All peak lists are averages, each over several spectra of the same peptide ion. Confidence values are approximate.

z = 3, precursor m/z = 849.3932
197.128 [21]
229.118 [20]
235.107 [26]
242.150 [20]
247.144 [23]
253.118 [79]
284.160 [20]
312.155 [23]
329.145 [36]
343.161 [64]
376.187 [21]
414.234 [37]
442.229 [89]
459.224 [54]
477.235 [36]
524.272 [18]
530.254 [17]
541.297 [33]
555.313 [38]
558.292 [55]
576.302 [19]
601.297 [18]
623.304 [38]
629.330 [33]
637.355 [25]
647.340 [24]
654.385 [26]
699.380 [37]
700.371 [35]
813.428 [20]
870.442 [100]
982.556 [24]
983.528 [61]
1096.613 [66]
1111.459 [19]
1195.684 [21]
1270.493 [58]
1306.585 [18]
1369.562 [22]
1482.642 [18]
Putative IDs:
#1 IDNVLVC[Carbamidomethyl]PNSNC[Carbamidomethyl]ISHAEPVSSSF (0.90)
PTMs: carbamidomethylation on C7 and carbamidomethylation on C12
Elemental formula: C107H168N30O38S2
Theoretical neutral mass: 2545.1577 Da
Source protein: Aspartate carbamoyltransferase regulatory chain (pyrI, P0A7F3)
Ion assignments:
253.118 → y2
623.304 → y6
229.118 → b2
343.161 → b3
442.229 → b4
555.313 → b5
654.385 → b6
235.107 → y2-H2O
637.355 → b6-NH3
414.234 → a4
284.160 → internal PVS
329.145 → internal DNV

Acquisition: Biological source: Escherichia coli. Precursors were fragmented using HCD.